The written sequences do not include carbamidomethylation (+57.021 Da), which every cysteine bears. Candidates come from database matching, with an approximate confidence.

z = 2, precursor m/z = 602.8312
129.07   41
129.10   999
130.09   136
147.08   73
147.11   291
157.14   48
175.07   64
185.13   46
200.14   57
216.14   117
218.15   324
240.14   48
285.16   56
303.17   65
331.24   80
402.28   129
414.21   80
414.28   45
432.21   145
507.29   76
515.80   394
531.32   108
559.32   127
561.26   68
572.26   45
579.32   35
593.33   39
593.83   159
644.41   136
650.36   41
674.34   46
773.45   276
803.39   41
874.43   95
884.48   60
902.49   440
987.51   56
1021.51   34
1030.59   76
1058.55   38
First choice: SSKEEIEALAK, very high, 99%
PTMs: none
Elemental formula: C51H89N13O20
Bonds covered: 10 of 10
Neutral mass: 1203.648 Da
Fragment assignments:
129.07   41 <?>
129.10   999 <y1-H2O>
130.09   136 <y1-NH3>
147.08   73 <a2>
147.11   291 <y1>
157.14   48 <int. AL-CO>
175.07   64 <b2>
185.13   46 <int. AL>
200.14   57 <y2-H2O>
216.14   117 <int. SK>
218.15   324 <y2>
240.14   48 <?>
285.16   56 <b3-H2O>
303.17   65 <b3>
331.24   80 <y3>
402.28   129 <y4>
414.21   80 <b4-H2O>
414.28   45 <?>
432.21   145 <b4>
507.29   76 <y9-NH3++>
515.80   394 <y9++>
531.32   108 <y5>
559.32   127 <y10++>
561.26   68 <b5>
572.26   45 <?>
579.32   35 <?>
593.33   39 <?>
593.83   159 <precursor-H2O++>
644.41   136 <y6>
650.36   41 <?>
674.34   46 <b6>
773.45   276 <y7>
803.39   41 <b7>
874.43   95 <b8>
884.48   60 <y8-H2O>
902.49   440 <y8>
987.51   56 <b9>
1021.51   34 <?>
1030.59   76 <y9>
1058.55   38 <b10>

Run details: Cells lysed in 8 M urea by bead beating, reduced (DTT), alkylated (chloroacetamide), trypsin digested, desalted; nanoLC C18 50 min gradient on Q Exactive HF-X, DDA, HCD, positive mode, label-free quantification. Sample conditions: material: bacterial cells; medium: meat simulation medium; time: exponential growth phase. The sample was digested using trypsin. Instrument: Q Exactive HF-X; fragmentation: HCD.